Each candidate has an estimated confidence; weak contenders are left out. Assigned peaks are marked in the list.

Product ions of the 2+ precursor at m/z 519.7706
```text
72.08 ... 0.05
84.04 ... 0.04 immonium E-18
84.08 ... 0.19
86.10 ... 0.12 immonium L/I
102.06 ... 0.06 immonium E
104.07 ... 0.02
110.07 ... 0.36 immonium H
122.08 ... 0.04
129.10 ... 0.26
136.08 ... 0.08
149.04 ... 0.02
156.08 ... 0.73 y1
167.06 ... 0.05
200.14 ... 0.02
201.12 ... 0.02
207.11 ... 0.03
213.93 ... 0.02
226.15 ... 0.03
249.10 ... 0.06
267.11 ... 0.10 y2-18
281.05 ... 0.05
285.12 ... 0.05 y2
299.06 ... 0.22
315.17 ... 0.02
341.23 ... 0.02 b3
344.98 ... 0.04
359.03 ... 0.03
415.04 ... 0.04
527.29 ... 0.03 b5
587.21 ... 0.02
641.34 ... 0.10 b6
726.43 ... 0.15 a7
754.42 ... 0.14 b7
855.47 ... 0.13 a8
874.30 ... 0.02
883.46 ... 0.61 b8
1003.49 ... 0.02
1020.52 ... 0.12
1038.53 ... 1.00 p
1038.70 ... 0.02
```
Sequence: LARGENLEH
Certainty: 0.99
Next best: none in contention
Formula: C43H71N15O15 | Monoisotopic mass: 1037.5254 Da | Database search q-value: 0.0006 | From protein: Vesicle-associated membrane protein 8 (VAMP8, Q9BV40) | Observed mass: 1037.527 Da

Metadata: The study covers Homo sapiens and Human immunodeficiency virus 1. Conditions of this sample: strain: CD4.221-C*12:02; material: B lymphoblastoid cells; treatment: HIV-1 NL4-3 PolV472A infection; genotype: virus Pol V472A mutant; time: 3 days post infection; extract: HLA class I peptides (W6/32 immunoprecipitation); fraction: odd fraction pool. Undigested sample; no protease applied. Instrument = Q Exactive HF.